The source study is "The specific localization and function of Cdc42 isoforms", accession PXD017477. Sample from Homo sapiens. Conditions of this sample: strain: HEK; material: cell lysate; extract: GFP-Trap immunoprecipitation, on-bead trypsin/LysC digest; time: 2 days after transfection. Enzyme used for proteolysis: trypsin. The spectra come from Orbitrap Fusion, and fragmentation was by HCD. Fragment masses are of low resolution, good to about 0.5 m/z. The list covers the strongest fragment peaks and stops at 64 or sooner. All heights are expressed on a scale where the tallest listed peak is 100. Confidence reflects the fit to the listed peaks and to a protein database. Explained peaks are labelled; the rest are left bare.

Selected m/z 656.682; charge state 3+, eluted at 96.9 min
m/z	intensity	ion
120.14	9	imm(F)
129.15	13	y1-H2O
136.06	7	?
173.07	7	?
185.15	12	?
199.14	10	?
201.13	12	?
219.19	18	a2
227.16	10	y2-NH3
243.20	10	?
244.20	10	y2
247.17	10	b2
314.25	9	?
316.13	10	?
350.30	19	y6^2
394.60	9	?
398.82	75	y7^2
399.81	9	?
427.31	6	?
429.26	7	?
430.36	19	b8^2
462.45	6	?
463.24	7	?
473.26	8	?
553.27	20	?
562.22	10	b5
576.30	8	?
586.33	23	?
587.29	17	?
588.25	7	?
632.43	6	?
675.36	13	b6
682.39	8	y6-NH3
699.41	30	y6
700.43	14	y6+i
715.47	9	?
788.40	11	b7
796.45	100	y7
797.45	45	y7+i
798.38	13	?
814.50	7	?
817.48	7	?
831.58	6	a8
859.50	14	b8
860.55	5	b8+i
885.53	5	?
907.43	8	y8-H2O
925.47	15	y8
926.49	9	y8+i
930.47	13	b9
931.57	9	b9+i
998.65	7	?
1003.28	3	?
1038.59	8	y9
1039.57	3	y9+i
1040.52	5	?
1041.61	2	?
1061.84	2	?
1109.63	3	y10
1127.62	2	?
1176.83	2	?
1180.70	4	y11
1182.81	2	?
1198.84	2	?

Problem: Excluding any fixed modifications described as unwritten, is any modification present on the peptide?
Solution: No, none.

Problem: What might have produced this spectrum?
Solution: VFDEAILAALEPPETQPK
Assignment confidence: 99%

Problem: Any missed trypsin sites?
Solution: None were missed.

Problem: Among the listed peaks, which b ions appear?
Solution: b2, b5, b6, b7, b8 and b9.